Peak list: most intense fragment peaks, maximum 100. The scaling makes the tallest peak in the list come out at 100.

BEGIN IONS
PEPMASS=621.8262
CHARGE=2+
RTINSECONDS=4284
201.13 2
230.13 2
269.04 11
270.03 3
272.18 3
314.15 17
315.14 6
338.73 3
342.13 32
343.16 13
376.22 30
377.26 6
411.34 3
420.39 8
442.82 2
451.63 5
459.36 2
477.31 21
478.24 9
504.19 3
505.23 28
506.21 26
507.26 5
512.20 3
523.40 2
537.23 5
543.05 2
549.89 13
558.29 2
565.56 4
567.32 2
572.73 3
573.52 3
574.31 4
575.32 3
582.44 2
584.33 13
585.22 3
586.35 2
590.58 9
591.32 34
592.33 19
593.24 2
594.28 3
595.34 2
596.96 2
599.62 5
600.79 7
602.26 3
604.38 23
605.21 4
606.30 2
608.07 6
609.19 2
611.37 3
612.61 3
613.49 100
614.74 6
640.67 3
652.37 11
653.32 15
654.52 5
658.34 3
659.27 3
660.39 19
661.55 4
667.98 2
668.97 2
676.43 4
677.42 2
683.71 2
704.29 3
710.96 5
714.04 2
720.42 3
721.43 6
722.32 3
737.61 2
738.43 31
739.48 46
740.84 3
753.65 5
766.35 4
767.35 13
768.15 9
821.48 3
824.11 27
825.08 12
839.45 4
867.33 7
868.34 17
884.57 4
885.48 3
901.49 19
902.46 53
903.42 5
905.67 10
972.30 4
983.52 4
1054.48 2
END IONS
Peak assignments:
- y1, 376.22
- y2, 477.31
- y3, 591.32
- y4, 738.43
- y5, 901.49
- b2, 342.13
- b3, 505.23
- b4, 652.37
- b5, 766.35
- b6, 867.33
- y3-NH3, 574.31
- y4-H2O, 720.42
- y4-NH3, 721.43
- a1, 201.13
- a2, 314.15
- y1+i, 377.26
- y4-NH3+i, 722.32
Best hit: C(nem)IYFNTK(tmt), 0.95
PTMs: N-ethylmaleimide on C1 and a TMT 6/10/11-plex tag on K7; Chemical formula: C55[13C]4H88N11[15N]O15S; Monoisotopic mass: 1241.6317 Da; Share of listed intensity explained: 28%; Cleavages seen: 5 of 6; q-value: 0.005; Protein: Flavin-containing monooxygenase 1 (Fmo1, P50285); Position in protein: 103-109; Protein's organism: Mus musculus; Precursor neutral mass: 1241.638 Da

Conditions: The origin of the sample is Mus musculus. Proteolytic enzyme: trypsin. Fragmentation by CID; spectra measured on LTQ Orbitrap Velos. MS2 resolution: low (0.5 m/z tolerance).